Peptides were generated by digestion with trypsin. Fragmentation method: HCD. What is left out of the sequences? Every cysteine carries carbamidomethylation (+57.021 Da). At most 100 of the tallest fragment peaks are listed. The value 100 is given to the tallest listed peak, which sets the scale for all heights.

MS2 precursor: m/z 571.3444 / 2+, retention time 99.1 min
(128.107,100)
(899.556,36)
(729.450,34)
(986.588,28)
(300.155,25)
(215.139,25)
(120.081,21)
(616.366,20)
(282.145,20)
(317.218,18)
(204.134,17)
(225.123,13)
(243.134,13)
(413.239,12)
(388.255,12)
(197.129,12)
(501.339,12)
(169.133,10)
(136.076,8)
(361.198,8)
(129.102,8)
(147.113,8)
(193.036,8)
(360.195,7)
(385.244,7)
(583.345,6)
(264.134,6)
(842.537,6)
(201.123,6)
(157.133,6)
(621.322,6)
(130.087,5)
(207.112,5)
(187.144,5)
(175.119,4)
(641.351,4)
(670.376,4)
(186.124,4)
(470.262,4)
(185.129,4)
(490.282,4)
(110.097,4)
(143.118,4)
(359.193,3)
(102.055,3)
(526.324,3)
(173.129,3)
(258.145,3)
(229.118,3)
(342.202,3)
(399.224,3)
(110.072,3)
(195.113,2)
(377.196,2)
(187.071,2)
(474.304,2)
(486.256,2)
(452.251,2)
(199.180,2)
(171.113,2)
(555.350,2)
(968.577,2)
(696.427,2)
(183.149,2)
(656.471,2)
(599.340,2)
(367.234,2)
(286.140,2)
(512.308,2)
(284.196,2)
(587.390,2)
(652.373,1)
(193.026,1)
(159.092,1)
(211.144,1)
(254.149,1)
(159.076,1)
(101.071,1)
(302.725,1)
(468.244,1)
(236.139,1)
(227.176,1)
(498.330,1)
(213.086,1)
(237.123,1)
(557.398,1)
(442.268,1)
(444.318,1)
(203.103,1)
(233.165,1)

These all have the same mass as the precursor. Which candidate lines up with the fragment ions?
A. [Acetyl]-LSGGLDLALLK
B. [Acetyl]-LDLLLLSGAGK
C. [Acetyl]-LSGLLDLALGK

Option C, [Acetyl]-LSGLLDLALGK. The b and y ion matches total 9 for A, 3 for B and 15 for C.

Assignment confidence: 0.99
What each peak is: 128.107 is a1, 129.102 is y1-H2O, 130.087 is y1-NH3, 143.118 is int. GL-CO, 147.113 is y1, 157.133 is int. LA-CO, 171.113 is int. GL, 185.129 is int. LA, 186.124 is y2-H2O, 199.180 is int. LL-CO, 201.123 is int. LD-CO, 204.134 is y2, 215.139 is a2, 225.123 is b2-H2O, 227.176 is int. LL, 229.118 is int. LD, 243.134 is b2, 258.145 is int. SGL, 282.145 is b3-H2O, 284.196 is int. GLL, 300.155 is b3, 317.218 is y3, 342.202 is int. LLD, 385.244 is a4, 388.255 is y4, 399.224 is int. GLLD, 413.239 is b4, 498.330 is a5, 501.339 is y5, 526.324 is b5, 599.340 is y6-NH3, 616.366 is y6, 641.351 is b6, 729.450 is y7, 842.537 is y8, 899.556 is y9, 968.577 is y10-H2O, 986.588 is y10